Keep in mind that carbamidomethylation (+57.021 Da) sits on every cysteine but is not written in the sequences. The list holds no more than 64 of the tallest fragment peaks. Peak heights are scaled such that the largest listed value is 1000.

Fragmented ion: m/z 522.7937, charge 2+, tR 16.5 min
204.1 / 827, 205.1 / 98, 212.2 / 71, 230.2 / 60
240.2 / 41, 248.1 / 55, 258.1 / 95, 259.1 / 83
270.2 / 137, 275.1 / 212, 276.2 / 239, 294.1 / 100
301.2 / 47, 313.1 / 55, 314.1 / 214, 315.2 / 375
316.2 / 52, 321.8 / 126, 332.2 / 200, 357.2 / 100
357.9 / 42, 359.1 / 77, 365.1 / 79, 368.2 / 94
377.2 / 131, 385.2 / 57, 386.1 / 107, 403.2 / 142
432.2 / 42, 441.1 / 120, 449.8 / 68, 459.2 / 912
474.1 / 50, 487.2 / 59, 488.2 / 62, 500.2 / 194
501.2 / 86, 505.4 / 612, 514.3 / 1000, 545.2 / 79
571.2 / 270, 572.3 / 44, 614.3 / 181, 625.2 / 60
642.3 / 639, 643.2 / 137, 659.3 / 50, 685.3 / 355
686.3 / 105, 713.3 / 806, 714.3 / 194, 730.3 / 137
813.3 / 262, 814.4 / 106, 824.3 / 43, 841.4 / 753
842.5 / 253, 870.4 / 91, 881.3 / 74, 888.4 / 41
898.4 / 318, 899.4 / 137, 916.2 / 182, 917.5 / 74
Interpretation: RLTEAAAQGK
Estimated probability: 99%
Other candidates: none
PTMs: none
Calculated monoisotopic mass: 1043.5724 Da
Precursor mass error: +0.5 ppm
Backbone bonds with an ion: 8 of 9
From protein: Uncharacterized protein YpgR (ypgR, P54169)
Protein positions: 187-196
Taxon: Bacillus subtilis
Precursor neutral mass: 1043.573 Da
Residues the ladder does not order: T3-E4
Peak identities:
y_2+: 204.1
y_3+: 332.2
y_4+: 403.2
y_5+: 474.1
y_6+: 545.2
y_9+: 888.4
b_2+: 270.2
b_4+: 500.2
b_5+: 571.2
b_6+: 642.3
b_6++: 321.8
b_7+: 713.3
b_7++: 357.2
b_8+: 841.4
b_9+: 898.4
y_3-H2O+: 314.1
y_4-H2O+: 385.2
y_4-NH3+: 386.1
b_8-NH3+: 824.3
b_9-NH3+: 881.3
a_6+: 614.3
y_9-H2O+ or a_9+: 870.4
b_4+ 13C: 501.2
b_5+ 13C: 572.3
b_6+ 13C: 643.2
b_7+ 13C: 714.3
b_8+ 13C: 842.5
b_9+ 13C: 899.4

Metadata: The sample derives from Bacillus subtilis subsp. subtilis NCIB 3610 = ATCC 6051 = DSM 10. Sample details: strain: NCIB 3610; material: pellicle biofilm cells; time: 28 h. Cleaved with trypsin. The technique used to fragment the peptides was HCD. Fragments were measured at unit resolution, so match them within 0.5 m/z.